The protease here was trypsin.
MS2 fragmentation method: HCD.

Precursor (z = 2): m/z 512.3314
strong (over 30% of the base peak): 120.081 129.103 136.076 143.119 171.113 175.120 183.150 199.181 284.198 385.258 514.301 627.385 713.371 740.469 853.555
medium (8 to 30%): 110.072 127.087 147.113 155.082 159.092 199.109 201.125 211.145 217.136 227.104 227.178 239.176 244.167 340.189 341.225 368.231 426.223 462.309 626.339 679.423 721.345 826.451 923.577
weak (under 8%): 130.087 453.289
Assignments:
ion	m/z
a2	143.119
b2	171.113
y1	175.120
int. PI-CO	183.150
int. EP-CO	199.109
int. IL-CO	199.181
int. PI	211.145
int. EP	227.104
int. IL	227.178
b3	284.198
int. IEP	340.189
y3-NH3	368.231
y3	385.258
y4	514.301
y5	627.385
y6	740.469
y7	853.555
First choice: GILIIEPIR
Match probability: 0.99
Next best: none
Calculated mass: 1022.6488 Da
Mass error: -0.6 ppm
Cleavages seen: 6 of 8
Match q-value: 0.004
Order not shown by the fragments: G1-I2, P7-I8